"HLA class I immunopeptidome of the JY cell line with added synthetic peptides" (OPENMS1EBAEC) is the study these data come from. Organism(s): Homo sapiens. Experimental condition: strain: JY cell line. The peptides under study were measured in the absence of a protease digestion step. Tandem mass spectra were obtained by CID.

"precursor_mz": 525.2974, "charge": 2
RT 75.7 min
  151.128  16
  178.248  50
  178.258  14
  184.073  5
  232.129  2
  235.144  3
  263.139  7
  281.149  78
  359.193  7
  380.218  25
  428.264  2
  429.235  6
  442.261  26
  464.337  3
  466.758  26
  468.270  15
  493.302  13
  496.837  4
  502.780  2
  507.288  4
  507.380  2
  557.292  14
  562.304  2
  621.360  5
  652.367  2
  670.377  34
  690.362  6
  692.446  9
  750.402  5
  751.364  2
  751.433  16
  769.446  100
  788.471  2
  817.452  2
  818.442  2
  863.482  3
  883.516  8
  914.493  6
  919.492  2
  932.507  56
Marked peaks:
- 281.15: y2 +YV
- 380.22: y3 +V
- 493.30: y4 +I
- 621.36: y5 +Q
- 750.40: y6 +E
- 863.48: y7 +I
- 429.24: b4
- 557.29: b5 +Q
- 670.38: b6 +I
- 769.45: b7 +V
- 932.51: b8 +Y
- 263.14: y2-H2O
- 652.37: b6-H2O
- 751.43: b7-H2O
- 914.49: b8-H2O
Top hit: SVIEQIVYV
P(correct): 99%
Other possibilities: none found
Modifications: none
Chemical formula: C49H80N10O15
Monoisotopic mass: 1048.5805 Da
Share of listed intensity explained: 63%
Protein match: Nuclear factor NF-kappa-B p100 subunit (NFKB2, Q00653)
Residues: 502-510
Precursor neutral mass: 1048.580 Da